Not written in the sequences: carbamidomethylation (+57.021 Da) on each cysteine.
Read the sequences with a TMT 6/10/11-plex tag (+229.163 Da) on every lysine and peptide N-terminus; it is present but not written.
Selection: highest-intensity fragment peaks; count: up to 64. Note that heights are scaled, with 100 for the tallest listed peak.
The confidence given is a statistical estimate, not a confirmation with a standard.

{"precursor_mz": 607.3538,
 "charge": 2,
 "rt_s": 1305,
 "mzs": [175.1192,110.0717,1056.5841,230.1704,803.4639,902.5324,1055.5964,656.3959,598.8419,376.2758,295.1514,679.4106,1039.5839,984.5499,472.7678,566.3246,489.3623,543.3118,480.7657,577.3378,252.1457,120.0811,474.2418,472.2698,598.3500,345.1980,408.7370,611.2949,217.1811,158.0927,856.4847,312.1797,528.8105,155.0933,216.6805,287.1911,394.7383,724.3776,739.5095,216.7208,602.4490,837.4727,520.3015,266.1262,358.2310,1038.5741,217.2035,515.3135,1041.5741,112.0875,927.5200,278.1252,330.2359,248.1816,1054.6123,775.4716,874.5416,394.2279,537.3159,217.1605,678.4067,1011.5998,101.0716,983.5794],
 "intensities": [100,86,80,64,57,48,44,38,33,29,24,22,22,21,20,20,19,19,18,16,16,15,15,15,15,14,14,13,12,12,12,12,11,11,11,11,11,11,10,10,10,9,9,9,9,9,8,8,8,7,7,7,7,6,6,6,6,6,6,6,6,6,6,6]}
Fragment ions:
175.1192: y1
312.1797: y2
856.4847: y8
927.5200: y9
287.1911: b1
358.2310: b2
472.2698: b4
543.3118: b5
656.3959: b6
803.4639: b7
902.5324: b8
1039.5839: b9
520.3015: b9^2
158.0927: y1-NH3
295.1514: y2-NH3
330.2359: a2
515.3135: a5
775.4716: a7
874.5416: a8
1011.5998: a9
598.3500: precursor-H2O^2
598.8419: precursor-NH3^2
110.0717: immonium H
112.0875: immonium R-NH3
120.0811: immonium F
230.1704: tag ion
First choice: GAGGALFVHR (0.99)
Mods: only the fixed ones | Calculated mass: 1212.6930 Da | Share of listed intensity explained: 54% | Observed mass: 1212.693 Da

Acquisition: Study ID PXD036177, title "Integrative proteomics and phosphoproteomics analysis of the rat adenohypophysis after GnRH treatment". The sample comes from Rattus norvegicus. Conditions of this sample: material: adenohypophysis; multiplexed conditions: negative control and GnRH (gonadorelin) treated. Cleavage enzyme: trypsin. The instrument was Q Exactive HF, and the fragmentation method was HCD.